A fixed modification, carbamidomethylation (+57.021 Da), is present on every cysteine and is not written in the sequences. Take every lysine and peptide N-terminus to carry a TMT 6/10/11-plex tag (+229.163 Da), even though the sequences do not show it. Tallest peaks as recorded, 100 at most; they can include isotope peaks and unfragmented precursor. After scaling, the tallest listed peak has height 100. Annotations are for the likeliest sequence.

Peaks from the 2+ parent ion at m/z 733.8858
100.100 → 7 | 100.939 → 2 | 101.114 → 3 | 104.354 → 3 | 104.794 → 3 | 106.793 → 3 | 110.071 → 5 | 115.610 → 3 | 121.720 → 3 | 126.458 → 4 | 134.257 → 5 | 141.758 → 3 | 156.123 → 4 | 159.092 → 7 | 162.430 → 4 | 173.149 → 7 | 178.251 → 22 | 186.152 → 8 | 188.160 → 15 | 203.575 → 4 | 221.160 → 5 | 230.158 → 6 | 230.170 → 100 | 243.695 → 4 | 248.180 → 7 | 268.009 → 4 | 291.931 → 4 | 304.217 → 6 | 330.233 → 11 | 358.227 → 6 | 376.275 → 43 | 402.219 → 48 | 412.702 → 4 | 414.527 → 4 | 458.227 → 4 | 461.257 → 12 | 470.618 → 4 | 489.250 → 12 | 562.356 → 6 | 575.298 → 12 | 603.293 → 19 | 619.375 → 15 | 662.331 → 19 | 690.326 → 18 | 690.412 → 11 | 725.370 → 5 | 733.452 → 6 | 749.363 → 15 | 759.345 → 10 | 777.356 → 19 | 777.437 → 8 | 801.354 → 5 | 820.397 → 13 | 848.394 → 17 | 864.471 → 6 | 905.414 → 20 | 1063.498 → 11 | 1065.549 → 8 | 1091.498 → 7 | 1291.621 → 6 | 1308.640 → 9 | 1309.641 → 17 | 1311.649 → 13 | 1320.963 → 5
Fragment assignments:
imm(W) 159.092
tag ion 230.170
y1 376.275
b2 402.219
a3 461.257
b3 489.250
y2 562.356
a4 575.298
b4 603.293
y3 619.375
a5 662.331
b5 690.326
y4 690.412
p-NH3²⁺ 725.370
a6 749.363
b6-H2O 759.345
b6 777.356
y5 777.437
a7 820.397
b7 848.394
y6 864.471
b8 905.414
a9 1063.498
y8 1065.549
b9 1091.498
Possible identities:
1) GDSNSSAGWK	confident, 99%
Monoisotopic mass: 1465.7567 Da | Precursor mass error: +0.2 ppm | Share of listed intensity explained: 66% | Precursor neutral mass: 1465.757 Da | Residues the ladder does not order: G1-D2

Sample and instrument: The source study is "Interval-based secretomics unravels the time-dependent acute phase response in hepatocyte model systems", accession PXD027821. The sample originates from Homo sapiens. The study measures time-resolved protein secretion of the hepatocyte cell lines HepG2 and HepaRG after acute-phase stimulation with IL1b or IL6, using short serum-free collection windows over several days. It also tests ADAM and matrix metalloprotease inhibitors, such as TAPI-0, for their effect on cell surface shedding. Samples were multiplexed with TMT labels. Experimental condition: material: secretome (cell culture supernatant). The peptides come from proteins digested with trypsin. The peptides were measured on Q Exactive.